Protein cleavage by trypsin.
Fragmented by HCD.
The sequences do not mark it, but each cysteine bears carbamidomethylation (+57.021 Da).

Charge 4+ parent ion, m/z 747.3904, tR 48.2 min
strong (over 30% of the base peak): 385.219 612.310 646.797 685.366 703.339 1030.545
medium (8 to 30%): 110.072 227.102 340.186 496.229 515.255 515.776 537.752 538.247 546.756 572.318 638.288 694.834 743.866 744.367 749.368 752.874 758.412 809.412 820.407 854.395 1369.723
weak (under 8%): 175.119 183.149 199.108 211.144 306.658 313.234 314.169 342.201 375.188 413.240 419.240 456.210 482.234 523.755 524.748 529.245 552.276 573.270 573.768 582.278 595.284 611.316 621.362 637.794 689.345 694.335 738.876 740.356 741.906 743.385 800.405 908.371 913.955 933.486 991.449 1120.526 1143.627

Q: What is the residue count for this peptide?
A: Length: 26 residues.

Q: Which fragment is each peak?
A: 175.119 y1 +R | 515.255 y4 +PNE | 612.310 y5 +P | 306.658 y5^2 | 749.368 y6 +H | 375.188 y6^2 | 820.407 y7 +A | 933.486 y8 +L | 1030.545 y9 +P | 515.776 y9^2 | 1143.627 y10 +L | 572.318 y10^2 | 1369.723 y12 +PE | 685.366 y12^2 | 741.906 y13^2 +I | 385.219 b3 +RLD | 611.316 b5 +PE | 740.356 b6 +E | 854.395 b7 +N | 991.449 b8 +H | 496.229 b8^2 | 546.756 b9^2 +T | 582.278 b10^2 +A | 646.797 b11^2 +E | 703.339 b12^2 +L | 752.874 b13^2 +V | 809.412 b14^2 +I | 595.284 y5-17 | 537.752 b9-18^2 | 538.247 b9-17^2 | 573.270 b10-18^2 | 573.768 b10-17^2 | 637.794 b11-18^2 | 638.288 b11-17^2 | 694.335 b12-18^2 | 743.866 b13-18^2 | 744.367 b13-17^2 | 800.405 b14-18^2 | 913.955 b16-17^2 | 183.149 int IP-28 | 199.108 int PE-28 | 211.144 int IP | 227.102 int PE | 314.169 int AEL | 340.186 int IPE | 342.201 int ELV | 413.240 int AELV | 419.240 int PLAH | 621.362 int PELPLA | 110.072 immonium H | 694.834 b12-18^2 iso1

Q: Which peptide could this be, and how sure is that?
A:
1) RLDPEENHTAELVIPELPLAHPPNER | 99%

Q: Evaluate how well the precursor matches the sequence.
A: Theory gives m/z 747.3900; the error is then +0.6 ppm.